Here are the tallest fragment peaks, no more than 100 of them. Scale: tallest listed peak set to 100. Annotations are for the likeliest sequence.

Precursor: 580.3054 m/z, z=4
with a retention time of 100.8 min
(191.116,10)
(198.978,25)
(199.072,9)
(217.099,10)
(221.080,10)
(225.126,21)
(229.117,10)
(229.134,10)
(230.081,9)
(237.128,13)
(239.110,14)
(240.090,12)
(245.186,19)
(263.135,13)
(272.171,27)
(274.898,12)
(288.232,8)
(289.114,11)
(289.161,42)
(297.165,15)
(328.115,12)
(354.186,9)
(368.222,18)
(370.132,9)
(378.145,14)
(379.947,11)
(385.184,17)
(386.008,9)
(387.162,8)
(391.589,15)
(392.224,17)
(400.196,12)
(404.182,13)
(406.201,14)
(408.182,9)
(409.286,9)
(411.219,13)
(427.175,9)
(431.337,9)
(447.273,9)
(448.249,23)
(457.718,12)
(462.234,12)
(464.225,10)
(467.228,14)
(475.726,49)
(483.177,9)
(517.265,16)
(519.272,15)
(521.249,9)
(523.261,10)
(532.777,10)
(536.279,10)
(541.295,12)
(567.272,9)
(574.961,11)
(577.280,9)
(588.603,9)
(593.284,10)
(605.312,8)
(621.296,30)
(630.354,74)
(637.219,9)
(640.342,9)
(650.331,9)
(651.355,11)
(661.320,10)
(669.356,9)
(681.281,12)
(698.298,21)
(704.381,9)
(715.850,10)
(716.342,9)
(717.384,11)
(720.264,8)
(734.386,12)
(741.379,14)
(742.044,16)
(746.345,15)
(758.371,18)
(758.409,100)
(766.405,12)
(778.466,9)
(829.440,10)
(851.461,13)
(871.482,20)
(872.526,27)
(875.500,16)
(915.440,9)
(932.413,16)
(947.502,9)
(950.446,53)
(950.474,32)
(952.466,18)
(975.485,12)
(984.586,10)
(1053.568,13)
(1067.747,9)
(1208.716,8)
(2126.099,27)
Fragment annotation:
ion	m/z
y2	289.161
y3	404.182
y4	517.265
y5	630.354
y6	758.409
y7	871.482
b6	621.296
b7	734.386
b8++	411.219
b9	950.446
b9++	475.726
y3-NH3	387.162
y6-NH3	741.379
b10-H2O++	523.261
b13-NH3++	715.850
b19-H2O	2126.099
int QQQ	385.184
Candidates, best first: {"PGVHETLSEIQQQLQLLDNR": "90%"}
Modifications: none | Theoretical neutral mass: 2317.2026 Da | Precursor mass error: -4.4 ppm | Intensity explained: 33% | Bonds covered: 10 of 19 | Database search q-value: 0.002 | Protein match: EMILIN-1 (Emilin1, Q99K41) | Neutral mass: 2317.192 Da

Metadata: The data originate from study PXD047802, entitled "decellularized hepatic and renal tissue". Sample source (organism): Mus musculus. Proteins were digested with trypsin. The instrument was impact II.